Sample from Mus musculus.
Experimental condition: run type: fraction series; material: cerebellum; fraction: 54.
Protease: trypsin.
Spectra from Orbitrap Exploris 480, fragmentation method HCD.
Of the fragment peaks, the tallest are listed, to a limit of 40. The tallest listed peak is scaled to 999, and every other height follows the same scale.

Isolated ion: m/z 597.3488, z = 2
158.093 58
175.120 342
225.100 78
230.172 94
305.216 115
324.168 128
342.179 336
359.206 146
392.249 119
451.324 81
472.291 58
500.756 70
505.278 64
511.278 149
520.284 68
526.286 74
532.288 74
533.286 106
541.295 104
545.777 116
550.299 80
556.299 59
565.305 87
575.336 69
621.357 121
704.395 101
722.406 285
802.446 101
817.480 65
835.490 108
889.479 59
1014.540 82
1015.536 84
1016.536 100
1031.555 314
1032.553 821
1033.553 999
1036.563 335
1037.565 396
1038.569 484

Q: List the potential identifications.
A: (tmtpro)-SASATLPSR
ID confidence: almost certain, 99%

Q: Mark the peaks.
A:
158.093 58 y1-NH3+
175.120 342 y1+
225.100 78 unknown
230.172 94 unknown
305.216 115 whole tag
324.168 128 unknown
342.179 336 y3-NH3+
359.206 146 y3+
392.249 119 b1+
451.324 81 unknown
472.291 58 y4+
500.756 70 unknown
505.278 64 unknown
511.278 149 unknown
520.284 68 unknown
526.286 74 unknown
532.288 74 unknown
533.286 106 unknown
541.295 104 unknown
545.777 116 unknown
550.299 80 unknown
556.299 59 unknown
565.305 87 unknown
575.336 69 unknown
621.357 121 b4+
704.395 101 b5-H2O+
722.406 285 b5+
802.446 101 y8+
817.480 65 b6-H2O+
835.490 108 b6+
889.479 59 unknown
1014.540 82 unknown
1015.536 84 unknown
1016.536 100 unknown
1031.555 314 unknown
1032.553 821 unknown
1033.553 999 unknown
1036.563 335 unknown
1037.565 396 unknown
1038.569 484 unknown